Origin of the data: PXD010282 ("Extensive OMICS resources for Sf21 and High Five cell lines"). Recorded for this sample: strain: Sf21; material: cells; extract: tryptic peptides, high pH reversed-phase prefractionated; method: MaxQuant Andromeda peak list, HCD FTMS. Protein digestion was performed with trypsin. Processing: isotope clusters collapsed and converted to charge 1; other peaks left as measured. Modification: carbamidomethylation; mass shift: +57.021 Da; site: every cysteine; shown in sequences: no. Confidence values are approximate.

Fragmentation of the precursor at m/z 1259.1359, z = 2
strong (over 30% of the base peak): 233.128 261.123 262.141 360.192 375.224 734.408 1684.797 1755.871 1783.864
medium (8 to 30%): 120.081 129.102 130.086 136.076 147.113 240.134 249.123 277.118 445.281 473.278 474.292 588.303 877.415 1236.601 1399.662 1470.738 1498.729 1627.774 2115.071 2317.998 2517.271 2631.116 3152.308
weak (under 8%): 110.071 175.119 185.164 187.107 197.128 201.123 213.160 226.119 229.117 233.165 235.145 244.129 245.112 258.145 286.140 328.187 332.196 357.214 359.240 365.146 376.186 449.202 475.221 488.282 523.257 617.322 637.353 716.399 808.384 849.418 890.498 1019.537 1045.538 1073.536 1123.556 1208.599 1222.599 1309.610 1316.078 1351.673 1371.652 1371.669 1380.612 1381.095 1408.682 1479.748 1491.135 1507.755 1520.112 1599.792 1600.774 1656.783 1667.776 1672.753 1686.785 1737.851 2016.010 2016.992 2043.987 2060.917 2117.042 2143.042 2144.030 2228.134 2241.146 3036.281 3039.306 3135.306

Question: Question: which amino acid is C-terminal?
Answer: Lysine, i.e. K.

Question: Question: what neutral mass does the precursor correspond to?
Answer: Taking the proton mass 1.00728 off the m/z and then multiplying by 2 gives 2516.257 Da.

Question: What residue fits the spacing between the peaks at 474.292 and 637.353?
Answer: A gap of 163.061 fits tyrosine (Y), residue mass 163.063.

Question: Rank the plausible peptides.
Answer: FEVSSNGRPVYYVEGVPYVIDK [confident]

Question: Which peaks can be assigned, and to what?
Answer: a(16) at 1755.871, y(6) at 734.408, PY internal at 261.123, PVY internal at 360.192, b(16) at 1783.864, y(2) at 262.141, y(3) at 375.224, PY-CO internal at 233.128, b(15) at 1684.797, b(12) at 1399.662, y(4) at 474.292, b(2) at 277.118, parent at 2517.271, y(1) at 147.113, b(11) at 1236.601, PYVID internal at 588.303, b(14) at 1627.774, Imm-Y at 136.076, b(13) at 1498.729, b(8) at 877.415, y(1)-H2O at 129.102, y(1)-NH3 at 130.086, Imm-F at 120.081, PYVI internal at 473.278, a(13) at 1470.738, a(2) at 249.123, b(10) at 1073.536, VEG internal at 286.140, y(2)-H2O at 244.129, b(19) M+1 at 2144.030, EV internal at 229.117, y(6)-H2O at 716.399, a(12) at 1371.669, y(3)-H2O at 357.214, b(3) at 376.186, y(8) at 890.498, VI-CO internal at 185.164, y(20) at 2241.146, YVEG internal at 449.202, VI internal at 213.160, y(2)-NH3 at 245.112, PVYY internal at 523.257, b(19) at 2143.042, y(9) at 1019.537, PV internal at 197.128, a(10) at 1045.538, b(18) at 2043.987, a(11) at 1208.599, b(15)-NH3 at 1667.776, y(5) at 637.353, VS internal at 187.107, a(8) at 849.418, VID internal at 328.187, EV-CO internal at 201.123

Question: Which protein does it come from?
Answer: Cyclic GMP-AMP synthase-like receptor (LOC118261916, A0A9R0CTS3, Spodoptera frugiperda), residues 270 to 291; the same sequence is also encoded elsewhere (other genes: 1).

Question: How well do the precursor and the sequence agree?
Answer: By calculation the m/z is 1259.1366, which means an error of -0.6 ppm.

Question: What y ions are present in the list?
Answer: y1, y2, y3, y4, y5, y6, y8, y9 and y20.

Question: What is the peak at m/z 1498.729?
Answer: mz=1498.729; ion=b(13); description=the first 13 residues (FEVSSNGRPVYYV), charge 1+